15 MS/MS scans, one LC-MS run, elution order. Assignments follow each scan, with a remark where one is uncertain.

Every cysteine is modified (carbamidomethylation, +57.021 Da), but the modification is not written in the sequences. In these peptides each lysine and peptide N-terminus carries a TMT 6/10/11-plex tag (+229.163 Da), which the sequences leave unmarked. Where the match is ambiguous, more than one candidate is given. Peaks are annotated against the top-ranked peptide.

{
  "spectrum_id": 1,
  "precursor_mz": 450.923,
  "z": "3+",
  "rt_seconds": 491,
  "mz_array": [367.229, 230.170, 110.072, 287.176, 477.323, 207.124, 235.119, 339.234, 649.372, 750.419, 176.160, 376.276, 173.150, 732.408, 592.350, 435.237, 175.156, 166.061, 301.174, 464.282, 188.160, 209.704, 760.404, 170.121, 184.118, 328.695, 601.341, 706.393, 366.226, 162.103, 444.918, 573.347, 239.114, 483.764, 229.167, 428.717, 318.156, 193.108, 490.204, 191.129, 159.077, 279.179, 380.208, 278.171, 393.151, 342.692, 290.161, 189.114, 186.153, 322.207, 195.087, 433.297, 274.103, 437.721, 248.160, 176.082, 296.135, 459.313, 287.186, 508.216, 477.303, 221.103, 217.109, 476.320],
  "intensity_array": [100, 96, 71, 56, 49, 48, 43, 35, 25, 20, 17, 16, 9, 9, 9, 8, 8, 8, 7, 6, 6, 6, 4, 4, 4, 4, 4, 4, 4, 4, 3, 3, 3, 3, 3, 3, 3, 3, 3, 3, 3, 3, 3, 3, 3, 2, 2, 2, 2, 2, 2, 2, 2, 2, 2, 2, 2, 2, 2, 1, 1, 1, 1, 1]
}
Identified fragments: 376.276 (y1), 477.323 (y2), 592.350 (y3), 649.372 (y4), 750.419 (y5), 367.229 (b1), 184.118 (b1^2+), 464.282 (b2), 601.341 (b3), 301.174 (b3^2+), 380.208 (b5^2+), 437.721 (b6^2+), 459.313 (y2-H2O), 732.408 (y5-H2O), 435.237 (y6-H2O^2+), 483.764 (y7-H2O^2+), 342.692 (b4-H2O^2+), 428.717 (b6-H2O^2+), 339.234 (a1), 573.347 (a3), 444.918 (p-H2O^3+), 159.077 (internal TG), 207.124 (internal PH-CO), 221.103 (internal HT-H2O), 235.119 (internal PH), 239.114 (internal HT), 274.103 (internal TGD), 296.135 (internal HTG), 508.216 (internal PHTGD), 110.072 (H immonium), 230.170 (tag ion)
Top hit: HPHTGDTK [firm]

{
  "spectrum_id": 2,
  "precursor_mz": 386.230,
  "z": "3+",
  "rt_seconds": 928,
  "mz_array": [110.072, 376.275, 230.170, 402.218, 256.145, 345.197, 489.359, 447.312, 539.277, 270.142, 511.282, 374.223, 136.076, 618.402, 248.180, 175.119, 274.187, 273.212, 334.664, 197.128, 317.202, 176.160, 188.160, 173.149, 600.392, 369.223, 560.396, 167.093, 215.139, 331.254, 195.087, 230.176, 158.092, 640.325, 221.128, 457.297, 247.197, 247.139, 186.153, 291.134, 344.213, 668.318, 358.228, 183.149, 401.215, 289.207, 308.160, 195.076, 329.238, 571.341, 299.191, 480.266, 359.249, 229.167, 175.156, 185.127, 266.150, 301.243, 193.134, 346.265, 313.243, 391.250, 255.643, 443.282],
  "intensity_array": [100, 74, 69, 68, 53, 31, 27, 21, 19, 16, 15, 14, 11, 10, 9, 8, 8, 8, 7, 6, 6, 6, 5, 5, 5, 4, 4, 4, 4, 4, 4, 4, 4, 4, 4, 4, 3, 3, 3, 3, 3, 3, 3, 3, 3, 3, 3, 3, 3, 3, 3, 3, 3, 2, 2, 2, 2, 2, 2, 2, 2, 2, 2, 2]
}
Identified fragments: nothing assigned
Top hit: no peptide assigned

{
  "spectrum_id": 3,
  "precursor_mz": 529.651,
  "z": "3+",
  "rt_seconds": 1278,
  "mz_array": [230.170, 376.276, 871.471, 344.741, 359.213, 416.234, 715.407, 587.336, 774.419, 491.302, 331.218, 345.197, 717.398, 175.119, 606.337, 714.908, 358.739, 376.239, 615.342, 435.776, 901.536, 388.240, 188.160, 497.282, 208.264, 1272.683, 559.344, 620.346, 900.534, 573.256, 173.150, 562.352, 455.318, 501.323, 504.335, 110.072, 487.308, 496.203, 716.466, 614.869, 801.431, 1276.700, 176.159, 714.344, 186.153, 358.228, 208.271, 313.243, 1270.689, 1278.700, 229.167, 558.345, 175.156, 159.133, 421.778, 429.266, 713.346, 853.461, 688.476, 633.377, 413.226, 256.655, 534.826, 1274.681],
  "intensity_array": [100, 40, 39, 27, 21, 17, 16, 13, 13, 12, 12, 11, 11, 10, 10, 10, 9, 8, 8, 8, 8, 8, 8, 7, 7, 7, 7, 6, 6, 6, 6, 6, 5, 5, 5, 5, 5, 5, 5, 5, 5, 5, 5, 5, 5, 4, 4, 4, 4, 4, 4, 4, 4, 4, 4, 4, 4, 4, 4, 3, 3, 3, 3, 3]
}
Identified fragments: 376.276 (y1), 491.302 (y2), 620.346 (y3), 717.398 (y4), 774.419 (y5), 871.471 (y6), 614.869 (y7^2+), 359.213 (b1), 716.466 (b2), 358.739 (b2^2+), 435.776 (b4^2+), 606.337 (b7^2+), 853.461 (y6-H2O), 331.218 (a1), 688.476 (a2), 496.203 (internal PGPED), 230.170 (tag ion)
Top hit: EKPGPEDK [firm]

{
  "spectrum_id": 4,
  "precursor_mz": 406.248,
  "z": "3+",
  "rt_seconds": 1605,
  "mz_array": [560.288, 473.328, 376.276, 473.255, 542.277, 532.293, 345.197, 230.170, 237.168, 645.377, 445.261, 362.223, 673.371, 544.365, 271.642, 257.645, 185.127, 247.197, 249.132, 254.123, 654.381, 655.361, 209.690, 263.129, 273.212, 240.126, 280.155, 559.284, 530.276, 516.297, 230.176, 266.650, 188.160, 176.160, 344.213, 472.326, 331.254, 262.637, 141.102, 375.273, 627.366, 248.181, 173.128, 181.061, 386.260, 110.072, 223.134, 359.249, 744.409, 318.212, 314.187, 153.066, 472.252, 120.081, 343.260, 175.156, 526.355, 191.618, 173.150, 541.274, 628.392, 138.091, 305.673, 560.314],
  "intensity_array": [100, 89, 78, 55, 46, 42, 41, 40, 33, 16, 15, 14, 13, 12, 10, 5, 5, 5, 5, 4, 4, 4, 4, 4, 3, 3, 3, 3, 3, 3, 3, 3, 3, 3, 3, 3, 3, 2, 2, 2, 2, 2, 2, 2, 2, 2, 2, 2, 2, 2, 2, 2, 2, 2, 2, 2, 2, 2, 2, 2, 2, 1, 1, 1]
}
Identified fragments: 376.276 (y1), 473.328 (y2), 237.168 (y2^2+), 544.365 (y3), 345.197 (b1), 473.255 (b2), 560.288 (b3), 673.371 (b4), 744.409 (b5), 359.249 (y1-NH3), 526.355 (y3-H2O), 542.277 (b3-H2O), 655.361 (b4-H2O), 445.261 (a2), 532.293 (a3), 645.377 (a4), 185.127 (internal IA), 230.170 (tag ion)
Top hit: DQSIAPK [firm]

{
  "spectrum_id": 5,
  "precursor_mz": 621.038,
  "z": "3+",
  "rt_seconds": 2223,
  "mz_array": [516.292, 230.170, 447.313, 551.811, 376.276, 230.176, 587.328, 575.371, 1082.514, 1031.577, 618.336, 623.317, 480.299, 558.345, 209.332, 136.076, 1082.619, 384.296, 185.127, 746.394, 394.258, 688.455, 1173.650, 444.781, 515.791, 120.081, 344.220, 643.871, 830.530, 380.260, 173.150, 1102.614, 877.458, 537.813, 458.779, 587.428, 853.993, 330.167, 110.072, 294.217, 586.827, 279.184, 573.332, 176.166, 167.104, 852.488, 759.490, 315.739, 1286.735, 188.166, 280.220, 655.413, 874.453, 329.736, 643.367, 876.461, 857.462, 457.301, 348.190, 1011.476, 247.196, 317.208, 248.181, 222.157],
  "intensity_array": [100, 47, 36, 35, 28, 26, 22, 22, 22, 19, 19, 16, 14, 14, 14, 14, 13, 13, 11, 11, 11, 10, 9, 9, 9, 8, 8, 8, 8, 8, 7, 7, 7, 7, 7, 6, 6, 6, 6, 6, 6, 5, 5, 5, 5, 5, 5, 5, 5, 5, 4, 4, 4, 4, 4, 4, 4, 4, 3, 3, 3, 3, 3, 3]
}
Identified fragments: 376.276 (y1), 447.313 (y2), 575.371 (y3), 688.455 (y4), 759.490 (y5), 830.530 (y6), 587.428 (b1), 294.217 (b1^2+), 329.736 (b2^2+), 394.258 (b3^2+), 458.779 (b4^2+), 1031.577 (b5), 516.292 (b5^2+), 1102.614 (b6), 551.811 (b6^2+), 1173.650 (b7), 587.328 (b7^2+), 1286.735 (b8), 643.871 (b8^2+), 558.345 (y3-NH3), 185.127 (internal AL), 230.170 (tag ion)
Top hit: KAEEDAALQAK [firm]

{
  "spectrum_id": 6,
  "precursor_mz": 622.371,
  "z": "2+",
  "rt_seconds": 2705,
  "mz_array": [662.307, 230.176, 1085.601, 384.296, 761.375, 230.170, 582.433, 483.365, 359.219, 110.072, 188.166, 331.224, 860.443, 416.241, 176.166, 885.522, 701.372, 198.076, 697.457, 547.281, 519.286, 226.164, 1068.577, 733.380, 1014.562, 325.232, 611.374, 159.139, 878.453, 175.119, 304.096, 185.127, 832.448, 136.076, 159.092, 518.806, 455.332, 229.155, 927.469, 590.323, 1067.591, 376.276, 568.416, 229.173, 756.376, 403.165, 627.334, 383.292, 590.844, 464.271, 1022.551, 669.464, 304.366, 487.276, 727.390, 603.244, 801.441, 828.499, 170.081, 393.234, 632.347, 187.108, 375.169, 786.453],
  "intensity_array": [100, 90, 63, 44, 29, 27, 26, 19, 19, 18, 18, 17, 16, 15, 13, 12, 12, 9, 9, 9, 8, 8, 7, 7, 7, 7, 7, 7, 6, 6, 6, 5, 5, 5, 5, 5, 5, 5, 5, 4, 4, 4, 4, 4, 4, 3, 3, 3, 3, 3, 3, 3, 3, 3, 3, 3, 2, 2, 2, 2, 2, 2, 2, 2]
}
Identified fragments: nothing assigned
Top hit: not identified

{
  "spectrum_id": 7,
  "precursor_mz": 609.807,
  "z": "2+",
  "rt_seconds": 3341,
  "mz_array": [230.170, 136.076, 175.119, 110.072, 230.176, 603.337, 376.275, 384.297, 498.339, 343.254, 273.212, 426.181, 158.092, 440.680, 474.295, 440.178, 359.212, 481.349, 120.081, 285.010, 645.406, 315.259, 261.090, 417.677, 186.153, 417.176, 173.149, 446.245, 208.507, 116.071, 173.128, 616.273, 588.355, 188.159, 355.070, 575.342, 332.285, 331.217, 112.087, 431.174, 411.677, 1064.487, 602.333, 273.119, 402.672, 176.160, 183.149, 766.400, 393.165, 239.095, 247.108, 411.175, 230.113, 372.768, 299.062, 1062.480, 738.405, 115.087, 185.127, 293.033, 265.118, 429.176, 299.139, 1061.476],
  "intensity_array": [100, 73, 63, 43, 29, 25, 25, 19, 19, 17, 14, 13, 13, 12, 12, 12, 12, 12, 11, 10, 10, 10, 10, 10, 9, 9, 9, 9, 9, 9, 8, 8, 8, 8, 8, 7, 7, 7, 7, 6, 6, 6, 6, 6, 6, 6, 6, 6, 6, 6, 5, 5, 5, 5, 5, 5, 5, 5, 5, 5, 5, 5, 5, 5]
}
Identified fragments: 175.119 (y1), 616.273 (y4), 343.254 (b1), 474.295 (b2), 603.337 (b3), 766.400 (b4), 158.092 (y1-NH3), 273.119 (y2-NH3), 315.259 (a1), 575.342 (a3), 738.405 (a4), 112.087 (R-NH3 immonium), 136.076 (Y immonium), 230.170 (tag ion)
Top hit: LMEYYDR [good]

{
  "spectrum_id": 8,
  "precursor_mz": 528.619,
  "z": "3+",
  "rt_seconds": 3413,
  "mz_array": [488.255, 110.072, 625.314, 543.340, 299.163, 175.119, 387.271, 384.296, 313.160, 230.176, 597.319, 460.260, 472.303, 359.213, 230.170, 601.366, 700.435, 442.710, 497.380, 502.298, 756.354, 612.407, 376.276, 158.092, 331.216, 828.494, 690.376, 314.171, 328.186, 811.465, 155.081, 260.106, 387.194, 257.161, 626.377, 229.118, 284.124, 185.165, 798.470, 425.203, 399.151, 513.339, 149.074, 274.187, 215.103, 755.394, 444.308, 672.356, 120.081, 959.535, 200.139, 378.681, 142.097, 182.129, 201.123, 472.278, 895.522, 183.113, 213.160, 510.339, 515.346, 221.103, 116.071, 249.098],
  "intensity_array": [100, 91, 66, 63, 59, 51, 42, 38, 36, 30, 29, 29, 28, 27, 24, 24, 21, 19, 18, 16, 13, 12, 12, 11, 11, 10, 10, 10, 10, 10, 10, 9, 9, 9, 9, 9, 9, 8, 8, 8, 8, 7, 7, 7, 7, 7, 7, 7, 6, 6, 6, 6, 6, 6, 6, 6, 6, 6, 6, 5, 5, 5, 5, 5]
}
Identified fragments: 175.119 (y1), 274.187 (y2), 387.271 (y3), 502.298 (y4), 601.366 (y5), 700.435 (y6), 828.494 (y7), 959.535 (y8), 359.213 (b1), 488.255 (b2), 625.314 (b3), 313.160 (b3^2+), 756.354 (b4), 378.681 (b4^2+), 442.710 (b5^2+), 158.092 (y1-NH3), 257.161 (y2-NH3), 811.465 (y7-NH3), 331.216 (a1), 460.260 (a2), 597.319 (a3), 185.165 (internal LV-CO), 201.123 (internal DL-CO), 213.160 (internal LV), 215.103 (internal VD), 229.118 (internal DL), 260.106 (internal MQ), 314.171 (internal VVD), 328.186 (internal VDL), 110.072 (H immonium), 230.170 (tag ion)
Top hit: EEHMQVVDLVR [firm]

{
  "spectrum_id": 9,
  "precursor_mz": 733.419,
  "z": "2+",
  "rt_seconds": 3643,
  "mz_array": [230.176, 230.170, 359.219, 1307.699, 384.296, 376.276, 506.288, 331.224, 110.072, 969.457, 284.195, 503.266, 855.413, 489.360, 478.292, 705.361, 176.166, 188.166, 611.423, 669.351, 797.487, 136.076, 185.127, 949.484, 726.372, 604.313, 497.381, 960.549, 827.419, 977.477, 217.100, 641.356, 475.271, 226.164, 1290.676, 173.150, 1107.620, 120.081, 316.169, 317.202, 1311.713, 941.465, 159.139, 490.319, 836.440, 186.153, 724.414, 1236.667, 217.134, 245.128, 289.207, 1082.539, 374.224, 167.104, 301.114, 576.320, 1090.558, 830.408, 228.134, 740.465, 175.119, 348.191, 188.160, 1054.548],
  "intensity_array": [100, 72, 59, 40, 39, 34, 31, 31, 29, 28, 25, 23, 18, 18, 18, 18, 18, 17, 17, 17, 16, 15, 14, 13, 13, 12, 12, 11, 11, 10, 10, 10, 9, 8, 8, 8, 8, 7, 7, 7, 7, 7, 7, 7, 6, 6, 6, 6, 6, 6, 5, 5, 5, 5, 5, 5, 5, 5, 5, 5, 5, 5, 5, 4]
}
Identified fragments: 376.276 (y1), 489.360 (y2), 317.202 (b1), 374.224 (b2), 503.266 (b3), 604.313 (b4), 830.408 (b6), 977.477 (b7), 1090.558 (b8), 289.207 (a1), 475.271 (a3), 576.320 (a4), 949.484 (a7), 724.414 (p-H2O^2+), 120.081 (F immonium), 230.170 (tag ion)
Top hit: SGETEPFLK [good]

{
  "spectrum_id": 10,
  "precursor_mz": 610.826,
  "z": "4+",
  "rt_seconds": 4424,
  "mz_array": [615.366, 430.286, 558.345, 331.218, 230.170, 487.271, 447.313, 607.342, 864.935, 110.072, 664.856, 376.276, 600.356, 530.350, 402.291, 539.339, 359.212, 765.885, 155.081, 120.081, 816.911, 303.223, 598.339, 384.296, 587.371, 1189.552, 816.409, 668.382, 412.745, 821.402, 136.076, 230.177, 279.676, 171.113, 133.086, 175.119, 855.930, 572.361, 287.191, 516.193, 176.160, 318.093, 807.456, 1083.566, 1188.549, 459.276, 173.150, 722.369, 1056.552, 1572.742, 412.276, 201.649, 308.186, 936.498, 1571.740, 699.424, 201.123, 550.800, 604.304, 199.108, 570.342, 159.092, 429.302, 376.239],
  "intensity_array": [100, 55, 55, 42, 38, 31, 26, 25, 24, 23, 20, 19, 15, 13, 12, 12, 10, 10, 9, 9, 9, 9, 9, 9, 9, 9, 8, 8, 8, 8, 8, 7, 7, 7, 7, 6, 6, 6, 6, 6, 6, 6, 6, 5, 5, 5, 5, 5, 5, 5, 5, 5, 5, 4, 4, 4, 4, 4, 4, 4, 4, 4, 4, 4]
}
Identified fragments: 376.276 (y1), 539.339 (y2), 668.382 (y3), 412.745 (y4^2+), 550.800 (y6^2+), 607.342 (y7^2+), 664.856 (y8^2+), 722.369 (y9^2+), 765.885 (y10^2+), 816.409 (y11^2+), 864.935 (y12^2+), 331.218 (b1), 430.286 (b2), 558.345 (b3), 615.366 (b4), 807.456 (y4-NH3), 936.498 (y5-NH3), 1083.566 (y6-NH3), 855.930 (y12-H2O^2+), 412.276 (b2-H2O), 598.339 (b4-NH3), 303.223 (a1), 402.291 (a2), 530.350 (a3), 587.371 (a4), 155.081 (internal GP), 171.113 (internal PT-CO), 199.108 (internal PT), 318.093 (internal SDD), 516.193 (internal PTSDD), 120.081 (F immonium), 136.076 (Y immonium), 230.170 (tag ion), 816.911 (y11^2+ iso1)
Top hit: TVQGPPTSDDIFEREYK [firm]
Further peaks fit a co-eluting peptide: EQIVVDLSHPGVSEDDQVSR [z=4] - 175.119 (y1), 487.271 (b2), 600.356 (b3), 604.304 (y5), 699.424 (b4), 1188.549 (y11)

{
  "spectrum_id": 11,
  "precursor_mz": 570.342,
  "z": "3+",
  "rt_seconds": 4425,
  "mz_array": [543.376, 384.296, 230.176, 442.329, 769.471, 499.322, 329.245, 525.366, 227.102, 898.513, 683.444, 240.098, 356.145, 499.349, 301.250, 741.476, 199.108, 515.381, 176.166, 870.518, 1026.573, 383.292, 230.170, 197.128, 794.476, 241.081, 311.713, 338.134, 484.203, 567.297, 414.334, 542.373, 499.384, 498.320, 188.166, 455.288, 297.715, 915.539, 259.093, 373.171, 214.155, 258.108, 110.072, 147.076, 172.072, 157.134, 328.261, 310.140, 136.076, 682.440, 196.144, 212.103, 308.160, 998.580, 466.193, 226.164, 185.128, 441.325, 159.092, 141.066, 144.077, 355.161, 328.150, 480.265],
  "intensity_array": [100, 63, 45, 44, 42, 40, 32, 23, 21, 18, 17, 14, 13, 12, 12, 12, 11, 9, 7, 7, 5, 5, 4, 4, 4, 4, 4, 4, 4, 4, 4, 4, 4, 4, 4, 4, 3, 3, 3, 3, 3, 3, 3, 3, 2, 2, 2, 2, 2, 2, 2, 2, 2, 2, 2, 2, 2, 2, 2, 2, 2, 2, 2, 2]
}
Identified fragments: nothing assigned
Top hit: unidentified

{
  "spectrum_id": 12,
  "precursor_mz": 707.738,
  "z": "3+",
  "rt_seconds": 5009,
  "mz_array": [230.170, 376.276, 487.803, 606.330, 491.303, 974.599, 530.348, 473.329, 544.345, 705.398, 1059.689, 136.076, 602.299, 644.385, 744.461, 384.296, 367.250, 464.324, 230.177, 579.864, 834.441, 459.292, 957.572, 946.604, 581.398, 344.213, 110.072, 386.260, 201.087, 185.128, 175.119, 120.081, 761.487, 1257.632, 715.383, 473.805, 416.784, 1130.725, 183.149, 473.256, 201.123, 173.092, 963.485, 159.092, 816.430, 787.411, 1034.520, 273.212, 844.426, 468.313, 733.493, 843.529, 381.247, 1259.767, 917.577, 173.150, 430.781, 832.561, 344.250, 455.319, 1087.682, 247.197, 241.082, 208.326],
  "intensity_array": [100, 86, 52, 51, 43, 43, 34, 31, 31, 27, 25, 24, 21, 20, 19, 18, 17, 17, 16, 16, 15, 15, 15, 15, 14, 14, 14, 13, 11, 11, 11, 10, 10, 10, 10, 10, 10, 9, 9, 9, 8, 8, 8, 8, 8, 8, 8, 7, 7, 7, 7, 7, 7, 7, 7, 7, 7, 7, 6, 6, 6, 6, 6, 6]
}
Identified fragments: 376.276 (y1), 491.303 (y2), 606.330 (y3), 705.398 (y4), 834.441 (y5), 963.485 (y6), 1034.520 (y7), 761.487 (b4), 381.247 (b4^2+), 430.781 (b5^2+), 917.577 (b6), 459.292 (b6^2+), 974.599 (b7), 487.803 (b7^2+), 1087.682 (b8), 544.345 (b8^2+), 579.864 (b9^2+), 644.385 (b10^2+), 816.430 (y5-H2O), 468.313 (b2-NH3), 581.398 (b3-NH3), 744.461 (b4-NH3), 843.529 (b5-NH3), 957.572 (b7-NH3), 733.493 (a4), 946.604 (a7), 1059.689 (a8), 173.092 (internal AE-CO), 185.128 (internal LA), 201.087 (internal AE), 136.076 (Y immonium), 230.170 (tag ion)
Top hit: RVLYVGGLAEEVDDK [firm]

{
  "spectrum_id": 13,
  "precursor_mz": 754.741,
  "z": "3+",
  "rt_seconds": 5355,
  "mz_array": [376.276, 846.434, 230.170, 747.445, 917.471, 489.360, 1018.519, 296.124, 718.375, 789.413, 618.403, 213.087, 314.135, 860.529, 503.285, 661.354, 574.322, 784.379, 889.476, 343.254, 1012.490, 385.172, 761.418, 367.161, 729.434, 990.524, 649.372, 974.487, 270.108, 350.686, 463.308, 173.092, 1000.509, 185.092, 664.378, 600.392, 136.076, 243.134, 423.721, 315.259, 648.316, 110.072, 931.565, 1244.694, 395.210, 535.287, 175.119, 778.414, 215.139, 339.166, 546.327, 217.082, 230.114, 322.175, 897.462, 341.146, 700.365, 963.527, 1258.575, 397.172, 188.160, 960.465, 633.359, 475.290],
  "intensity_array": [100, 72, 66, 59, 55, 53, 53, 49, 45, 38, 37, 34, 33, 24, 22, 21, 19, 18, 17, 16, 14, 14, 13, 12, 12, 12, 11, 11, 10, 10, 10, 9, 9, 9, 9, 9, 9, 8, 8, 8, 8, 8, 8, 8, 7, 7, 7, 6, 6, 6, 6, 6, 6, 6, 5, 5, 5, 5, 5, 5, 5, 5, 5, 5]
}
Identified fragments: 376.276 (y1), 489.360 (y2), 618.403 (y3), 747.445 (y4), 860.529 (y5), 931.565 (y6), 1244.694 (y9), 343.254 (b1), 503.285 (b2), 574.322 (b3), 661.354 (b4), 718.375 (b5), 789.413 (b6), 846.434 (b7), 917.471 (b8), 1018.519 (b9), 600.392 (y3-H2O), 729.434 (y4-H2O), 700.365 (b5-H2O), 1000.509 (b9-H2O), 315.259 (a1), 475.290 (a2), 546.327 (a3), 633.359 (a4), 761.418 (a6), 889.476 (a8), 990.524 (a9), 173.092 (internal AT), 185.092 (internal PD-CO), 213.087 (internal PD), 215.139 (internal IE-CO), 217.082 (internal DT), 230.114 (internal GAT), 243.134 (internal IE), 296.124 (internal TPD-H2O), 314.135 (internal TPD), 385.172 (internal ATPD), 230.170 (tag ion)
Top hit: LCASGAGATPDTAIEEIK [firm]

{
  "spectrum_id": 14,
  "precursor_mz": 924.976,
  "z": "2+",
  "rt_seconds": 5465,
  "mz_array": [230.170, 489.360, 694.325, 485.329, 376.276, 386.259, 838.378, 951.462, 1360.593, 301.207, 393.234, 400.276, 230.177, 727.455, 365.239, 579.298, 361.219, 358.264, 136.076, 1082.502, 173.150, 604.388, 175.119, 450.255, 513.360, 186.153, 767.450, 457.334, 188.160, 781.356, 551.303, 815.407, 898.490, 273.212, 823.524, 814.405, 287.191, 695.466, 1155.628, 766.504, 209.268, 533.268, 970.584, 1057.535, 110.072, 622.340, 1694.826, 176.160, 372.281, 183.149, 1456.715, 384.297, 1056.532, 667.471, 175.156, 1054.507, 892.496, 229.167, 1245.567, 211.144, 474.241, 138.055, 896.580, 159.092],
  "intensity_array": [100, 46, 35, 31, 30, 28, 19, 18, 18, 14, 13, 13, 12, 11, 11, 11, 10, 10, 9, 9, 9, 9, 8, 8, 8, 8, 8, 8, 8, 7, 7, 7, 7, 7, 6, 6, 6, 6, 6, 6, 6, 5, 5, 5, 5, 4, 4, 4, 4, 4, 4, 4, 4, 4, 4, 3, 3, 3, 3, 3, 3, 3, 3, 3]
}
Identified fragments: 376.276 (y1), 489.360 (y2), 604.388 (y3), 767.450 (y4), 898.490 (y5), 1155.628 (y8), 1456.715 (y11), 393.234 (b1), 450.255 (b2), 579.298 (b3), 694.325 (b4), 781.356 (b5), 838.378 (b6), 951.462 (b7), 1082.502 (b8), 1245.567 (b9), 1360.593 (b10), 358.264 (y1-H2O), 365.239 (a1), 551.303 (a3), 1054.507 (a8), 136.076 (Y immonium), 230.170 (tag ion)
Top hit: YGEDSGLMYDLK [firm]

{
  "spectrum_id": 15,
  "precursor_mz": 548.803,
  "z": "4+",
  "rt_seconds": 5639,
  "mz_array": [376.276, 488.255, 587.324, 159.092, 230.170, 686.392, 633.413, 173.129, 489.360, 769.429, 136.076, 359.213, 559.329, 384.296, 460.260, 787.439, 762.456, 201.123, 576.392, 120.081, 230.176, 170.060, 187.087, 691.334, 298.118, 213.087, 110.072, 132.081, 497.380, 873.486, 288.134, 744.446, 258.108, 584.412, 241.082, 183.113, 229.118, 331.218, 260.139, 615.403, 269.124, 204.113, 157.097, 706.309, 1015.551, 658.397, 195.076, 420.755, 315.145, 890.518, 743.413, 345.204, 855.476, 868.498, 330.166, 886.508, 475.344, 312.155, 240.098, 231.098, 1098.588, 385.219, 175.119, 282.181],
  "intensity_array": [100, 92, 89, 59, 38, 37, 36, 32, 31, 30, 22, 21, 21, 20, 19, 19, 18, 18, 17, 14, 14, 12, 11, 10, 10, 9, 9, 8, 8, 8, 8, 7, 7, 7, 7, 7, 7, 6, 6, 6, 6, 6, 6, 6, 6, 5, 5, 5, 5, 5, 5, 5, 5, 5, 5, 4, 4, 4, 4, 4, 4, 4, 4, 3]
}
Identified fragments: 376.276 (y1), 489.360 (y2), 576.392 (y3), 633.413 (y4), 762.456 (y5), 890.518 (y6), 359.213 (b1), 488.255 (b2), 587.324 (b3), 686.392 (b4), 787.439 (b5), 886.508 (b6), 1015.551 (b7), 615.403 (y4-H2O), 744.446 (y5-H2O), 873.486 (y6-NH3), 769.429 (b5-H2O), 868.498 (b6-H2O), 1098.588 (b8-H2O), 331.218 (a1), 460.260 (a2), 559.329 (a3), 658.397 (a4), 173.129 (internal VT-CO), 183.113 (internal VT-H2O), 201.123 (internal VT), 213.087 (internal ET-H2O), 229.118 (internal EV), 231.098 (internal ET), 240.098 (internal QE-H2O), 258.108 (internal QE), 260.139 (internal TW-CO), 288.134 (internal TW), 312.155 (internal TVE-H2O), 315.145 (internal WQ), 330.166 (internal TVE), 159.092 (W immonium), 230.170 (tag ion)
Top hit: EEVVTVETWQEGSLK [firm]

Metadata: Sample from Homo sapiens. Peptides were produced with trypsin as the protease. MS/MS on Q Exactive HF, fragmentation by HCD.